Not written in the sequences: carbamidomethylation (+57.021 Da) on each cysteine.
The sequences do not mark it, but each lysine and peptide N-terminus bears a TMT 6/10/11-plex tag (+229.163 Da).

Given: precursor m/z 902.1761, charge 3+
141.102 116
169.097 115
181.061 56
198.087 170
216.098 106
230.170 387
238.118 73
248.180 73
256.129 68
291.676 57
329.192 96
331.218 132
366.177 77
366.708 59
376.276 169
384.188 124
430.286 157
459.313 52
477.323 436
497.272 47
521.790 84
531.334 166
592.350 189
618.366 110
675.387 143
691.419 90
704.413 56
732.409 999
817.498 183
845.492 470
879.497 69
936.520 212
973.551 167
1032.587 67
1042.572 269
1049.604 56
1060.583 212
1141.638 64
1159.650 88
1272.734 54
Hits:
  TVTSGGIQSVLPASQLGSTVDTK - firm, 99%
Modifications: only the fixed ones
Calculated mass: 2703.5060 Da
Mass error: +0.2 ppm
Backbone bonds with an ion: 18 of 22
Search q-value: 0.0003
Protein: Rab11 family-interacting protein 5 (Rab11fip5, A0A0G2K1W1)
Labelled peaks: {"376.276": "y1 +K", "477.323": "y2 +T", "592.350": "y3 +D", "691.419": "y4 +V", "879.497": "y6 +ST", "936.520": "y7 +G", "1049.604": "y8 +L", "331.218": "b1 +T", "430.286": "b2 +V", "531.334": "b3 +T", "618.366": "b4 +S", "675.387": "b5 +G", "732.409": "b6 +G", "845.492": "b7 +I", "973.551": "b8 +Q", "1060.583": "b9 +S", "1159.650": "b10 +V", "1272.734": "b11 +L", "459.313": "y2-H2O", "1032.587": "y8-NH3", "1042.572": "b9-H2O", "1141.638": "b10-H2O", "704.413": "a6", "817.498": "a7", "141.102": "internal PA-CO", "169.097": "internal PA", "198.087": "internal QS-H2O", "216.098": "internal QS", "238.118": "internal PAS-H2O", "256.129": "internal PAS", "384.188": "internal PASQ", "497.272": "internal PASQL", "230.170": "cleaved tag"}

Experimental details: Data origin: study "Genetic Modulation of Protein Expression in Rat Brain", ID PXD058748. The sample derives from Rattus norvegicus. Experimental condition: material: whole brain. Peptides were produced with trypsin as the protease. Peptides were fragmented with HCD and the spectra were recorded on Orbitrap Fusion.